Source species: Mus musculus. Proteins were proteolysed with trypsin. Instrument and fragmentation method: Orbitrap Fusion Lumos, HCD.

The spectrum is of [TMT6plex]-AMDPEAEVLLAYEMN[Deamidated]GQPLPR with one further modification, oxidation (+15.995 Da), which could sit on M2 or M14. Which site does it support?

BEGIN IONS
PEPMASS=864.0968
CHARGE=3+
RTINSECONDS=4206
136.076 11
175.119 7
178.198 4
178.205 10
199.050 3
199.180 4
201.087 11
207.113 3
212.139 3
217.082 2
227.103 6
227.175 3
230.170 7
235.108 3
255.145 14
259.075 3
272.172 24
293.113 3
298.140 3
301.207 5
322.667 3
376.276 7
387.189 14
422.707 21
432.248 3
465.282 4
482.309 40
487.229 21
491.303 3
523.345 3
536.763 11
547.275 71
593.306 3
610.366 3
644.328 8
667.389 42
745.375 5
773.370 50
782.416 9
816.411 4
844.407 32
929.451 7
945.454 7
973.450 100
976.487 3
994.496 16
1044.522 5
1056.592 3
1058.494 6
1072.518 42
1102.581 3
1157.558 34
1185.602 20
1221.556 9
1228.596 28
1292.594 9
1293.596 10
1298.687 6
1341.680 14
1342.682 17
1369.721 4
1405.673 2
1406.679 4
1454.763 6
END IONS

The modification is located at M14, i.e. [TMT6plex]-AMDPEAEVLLAYEM[Oxidation]N[Deamidated]GQPLPR. A modification at M14 accounts for b3 at 547.275, b5 at 773.370 and b7 at 973.450, whereas one at M2 does not.

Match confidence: secure
Fragment ions: 136.08 -> imm. Y; 175.12 -> y1; 199.18 -> internal LL-CO; 201.09 -> internal EA; 207.11 -> internal AY-CO; 227.10 -> internal PE; 227.18 -> internal LL; 230.17 -> tag ion; 235.11 -> internal AY; 255.15 -> y2-NH3; 272.17 -> y2; 293.11 -> internal YE; 298.14 -> internal PEA; 301.21 -> b1; 432.25 -> b2; 465.28 -> y4-NH3; 482.31 -> y4; 547.28 -> b3; 610.37 -> y5; 644.33 -> b4; 667.39 -> y6; 745.38 -> a5; 773.37 -> b5; 782.42 -> y7; 816.41 -> a6; 844.41 -> b6; 929.45 -> y8; 945.45 -> a7; 973.45 -> b7; 994.50 -> y9-CH4SO; 1044.52 -> a8; 1058.49 -> y9; 1072.52 -> b8; 1157.56 -> y10-CH4SO; 1185.60 -> b9; 1221.56 -> y10; 1228.60 -> y11-CH4SO; 1292.59 -> y11; 1293.60 -> y11 13C; 1298.69 -> b10; 1341.68 -> y12-CH4SO; 1342.68 -> y12-CH4SO 13C; 1369.72 -> b11; 1405.67 -> y12; 1406.68 -> y12 13C; 1454.76 -> y13-CH4SO